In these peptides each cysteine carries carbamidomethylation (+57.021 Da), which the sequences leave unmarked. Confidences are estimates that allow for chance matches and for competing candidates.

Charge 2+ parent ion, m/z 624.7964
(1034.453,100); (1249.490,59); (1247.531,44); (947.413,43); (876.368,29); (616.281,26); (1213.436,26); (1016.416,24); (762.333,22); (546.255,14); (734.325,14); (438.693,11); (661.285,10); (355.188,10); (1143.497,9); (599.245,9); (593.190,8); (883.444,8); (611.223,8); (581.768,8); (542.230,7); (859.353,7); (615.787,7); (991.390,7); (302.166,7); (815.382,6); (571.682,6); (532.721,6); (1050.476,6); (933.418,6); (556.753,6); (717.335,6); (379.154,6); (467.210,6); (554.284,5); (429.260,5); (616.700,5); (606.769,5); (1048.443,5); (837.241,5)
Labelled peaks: 546.255 (y5), 661.285 (y6), 762.333 (y7), 876.368 (y8), 438.693 (y8²⁺), 947.413 (y9), 1034.453 (y10), 302.166 (b3), 859.353 (y8-NH3), 1016.416 (y10-H2O), 615.787 (precursor-H2O²⁺), 616.281 (precursor-NH3²⁺)
Shortlist:
1) TLSANTDGAQDR (highly likely, 90%)
Formula: C48H81N17O22; Calculated monoisotopic mass: 1247.5742 Da; Bond coverage: 6 of 11; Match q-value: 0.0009; Observed mass: 1247.578 Da

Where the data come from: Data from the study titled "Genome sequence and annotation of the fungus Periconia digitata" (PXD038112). The sample under study is from Periconia digitata. Sample details: strain: Y3 (CNCM I-4278); material: mycelium. The digestion used trypsin. For these measurements the instrument was timsTOF Pro.